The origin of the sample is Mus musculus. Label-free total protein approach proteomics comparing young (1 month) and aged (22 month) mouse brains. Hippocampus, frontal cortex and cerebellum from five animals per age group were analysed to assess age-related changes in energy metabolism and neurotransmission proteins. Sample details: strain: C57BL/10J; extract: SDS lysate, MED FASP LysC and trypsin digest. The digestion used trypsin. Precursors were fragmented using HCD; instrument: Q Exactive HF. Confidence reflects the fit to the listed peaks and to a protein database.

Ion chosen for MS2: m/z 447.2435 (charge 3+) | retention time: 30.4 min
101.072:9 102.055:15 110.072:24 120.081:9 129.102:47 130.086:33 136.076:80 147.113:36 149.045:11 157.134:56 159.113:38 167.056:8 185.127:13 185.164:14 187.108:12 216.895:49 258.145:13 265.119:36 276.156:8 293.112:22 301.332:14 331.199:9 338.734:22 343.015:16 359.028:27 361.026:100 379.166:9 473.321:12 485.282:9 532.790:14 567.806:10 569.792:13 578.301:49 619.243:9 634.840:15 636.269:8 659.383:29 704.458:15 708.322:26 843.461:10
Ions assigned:
147.113: y1
276.156: y2
379.166: y3
636.269: y5
578.301: y9²⁺
634.840: y10²⁺
185.127: b2
704.458: b6
532.790: b9²⁺
129.102: y1-H2O
130.086: y1-NH3
258.145: y2-H2O
619.243: y5-NH3
569.792: y9-NH3²⁺
157.134: a2
101.072: immonium Q
102.055: immonium E
110.072: immonium H
Proposed peptides:
* ALLRLHQECEK - secure
Modifications: none | Molecular formula: C57H98N18O17S | Monoisotopic mass: 1338.7078 Da | Mass error: +0.6 ppm | Share of listed intensity explained: 41%